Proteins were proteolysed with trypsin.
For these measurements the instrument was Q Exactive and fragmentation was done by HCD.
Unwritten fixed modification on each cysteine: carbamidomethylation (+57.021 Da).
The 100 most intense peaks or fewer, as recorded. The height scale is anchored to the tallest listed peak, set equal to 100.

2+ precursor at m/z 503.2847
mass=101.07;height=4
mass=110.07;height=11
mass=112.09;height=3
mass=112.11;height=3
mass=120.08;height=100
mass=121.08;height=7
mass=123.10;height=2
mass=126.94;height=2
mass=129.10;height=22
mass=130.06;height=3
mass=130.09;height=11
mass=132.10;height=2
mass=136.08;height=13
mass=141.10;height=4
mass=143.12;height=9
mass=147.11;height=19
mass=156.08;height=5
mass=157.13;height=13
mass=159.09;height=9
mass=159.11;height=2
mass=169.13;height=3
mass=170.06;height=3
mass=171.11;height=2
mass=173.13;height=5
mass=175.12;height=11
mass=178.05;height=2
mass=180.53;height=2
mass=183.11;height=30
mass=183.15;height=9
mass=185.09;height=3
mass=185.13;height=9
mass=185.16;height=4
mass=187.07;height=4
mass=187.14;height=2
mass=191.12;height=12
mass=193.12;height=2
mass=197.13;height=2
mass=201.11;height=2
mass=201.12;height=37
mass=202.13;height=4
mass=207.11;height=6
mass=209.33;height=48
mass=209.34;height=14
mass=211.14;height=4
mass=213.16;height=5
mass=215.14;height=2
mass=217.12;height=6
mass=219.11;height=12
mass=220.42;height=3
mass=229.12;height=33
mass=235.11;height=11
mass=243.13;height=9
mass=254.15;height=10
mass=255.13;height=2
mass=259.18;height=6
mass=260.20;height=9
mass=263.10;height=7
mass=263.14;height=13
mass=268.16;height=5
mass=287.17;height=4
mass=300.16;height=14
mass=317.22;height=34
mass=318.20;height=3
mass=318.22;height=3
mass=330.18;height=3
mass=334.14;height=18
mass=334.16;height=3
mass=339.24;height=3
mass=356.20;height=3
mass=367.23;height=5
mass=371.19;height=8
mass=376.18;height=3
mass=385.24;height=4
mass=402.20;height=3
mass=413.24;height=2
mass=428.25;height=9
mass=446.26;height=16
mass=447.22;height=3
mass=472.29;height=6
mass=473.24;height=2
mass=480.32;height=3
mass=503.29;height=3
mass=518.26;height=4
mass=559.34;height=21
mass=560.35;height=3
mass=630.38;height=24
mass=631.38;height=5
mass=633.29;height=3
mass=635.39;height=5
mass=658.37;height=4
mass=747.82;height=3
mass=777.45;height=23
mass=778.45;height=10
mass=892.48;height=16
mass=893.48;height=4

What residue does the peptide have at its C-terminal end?
Lysine, symbol K.

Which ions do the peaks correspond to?
y1 +K (147.11); y2 +L (260.20); y3 +G (317.22); y4 +E (446.26); y5 +L (559.34); y6 +A (630.38); y7 +F (777.45); y8 +D (892.48); b2 +LD (229.12); b3 +F (376.18); b4 +A (447.22); y1-H2O (129.10); y1-NH3 (130.09); y4-H2O (428.25); a2 (201.12); GL-CO internal (143.12); AL-CO internal (157.13); GL internal (171.11); AL internal (185.13); EG internal (187.07); FA-CO internal (191.12); LE-CO internal (215.14); FA internal (219.11); DF-CO internal (235.11); LE internal (243.13); DF internal (263.10); LEG internal (300.16); DFA internal (334.14); ALEG internal (371.19); LEGL internal (413.24); immonium F (120.08); immonium F isotope (121.08); a2 isotope (202.13); y3 isotope (318.22); y5 isotope (560.35); y6 isotope (631.38); y7 isotope (778.45); y8 isotope (893.48)

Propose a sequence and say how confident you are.
LDFALEGLK 99%

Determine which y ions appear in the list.
y1, y2, y3, y4, y5, y6, y7 and y8.